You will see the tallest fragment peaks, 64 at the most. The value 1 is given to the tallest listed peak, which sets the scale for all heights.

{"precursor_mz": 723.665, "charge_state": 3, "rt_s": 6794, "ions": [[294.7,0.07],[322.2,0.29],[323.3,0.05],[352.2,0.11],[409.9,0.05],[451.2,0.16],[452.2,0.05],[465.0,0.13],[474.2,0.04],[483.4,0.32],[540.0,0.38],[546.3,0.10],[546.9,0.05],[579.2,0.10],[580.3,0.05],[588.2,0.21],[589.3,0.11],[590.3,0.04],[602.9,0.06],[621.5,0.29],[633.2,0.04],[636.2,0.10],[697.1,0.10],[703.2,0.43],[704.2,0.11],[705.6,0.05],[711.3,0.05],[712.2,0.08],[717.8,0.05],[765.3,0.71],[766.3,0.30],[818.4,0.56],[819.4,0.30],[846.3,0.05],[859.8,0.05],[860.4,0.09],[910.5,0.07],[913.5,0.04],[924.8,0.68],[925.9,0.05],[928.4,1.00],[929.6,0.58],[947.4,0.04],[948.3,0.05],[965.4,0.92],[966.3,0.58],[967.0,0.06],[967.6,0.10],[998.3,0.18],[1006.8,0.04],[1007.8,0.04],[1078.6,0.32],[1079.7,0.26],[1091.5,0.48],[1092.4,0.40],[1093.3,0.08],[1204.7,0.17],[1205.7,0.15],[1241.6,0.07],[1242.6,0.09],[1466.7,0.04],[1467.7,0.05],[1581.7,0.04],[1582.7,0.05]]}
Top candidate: [TMT6plex]-DAYGEYYLFDDHEFR
Probability: 99%
Mods: a TMT 6/10/11-plex tag on the N-terminus; Chemical formula: C98[13C]4H134N21[15N]O31; Bond coverage: 12 of 14; Protein's organism: Paratrimastix pyriformis; Order not shown by the fragments: D1-Y3
Fragment assignments: 928.4 b6; 965.4 y7; 765.3 b5; 924.8 b13++; 966.3 y7 M+1; 818.4 y6; 1091.5 b7; 703.2 y5; 1092.4 b7 M+1; 540.0 y8++; 1078.6 y8; 483.4 y7++; 819.4 y6 M+1; 766.3 b5 M+1; 621.5 y9++; 322.2 y2; 1079.7 y8 M+1; 588.2 y4; 998.3 b14++; 1204.7 b8; 451.2 y3; 1205.7 b8 M+1; 465.0 b6++; 352.2 y5++; 704.2 y5 M+1; 589.3 y4 M+1; 546.3 b7++; 579.2 b3; 636.2 b4; 1241.6 y9; 910.5 b6-H2O; 294.7 y4++; 602.9 b8++; 859.8 b12++; 717.8 precursor-H2O+++; 580.3 b3 M+1; 409.9 y6++; 452.2 y3 M+1; 1582.7 b11 M+1; 1466.7 b10; 1581.7 b11; 947.4 y7-H2O; 474.2 y7-H2O++

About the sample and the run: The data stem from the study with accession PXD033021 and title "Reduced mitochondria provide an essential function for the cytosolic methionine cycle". The biological material was derived from Paratrimastix pyriformis. Sample conditions: material: cells; tmt channels: differential centrifugation subcellular fractions (LOPIT). Digestion was done with trypsin. Mass spectrometer: Orbitrap Fusion. Fragmentation method: CID. Fragment m/z values are accurate only to about 0.5.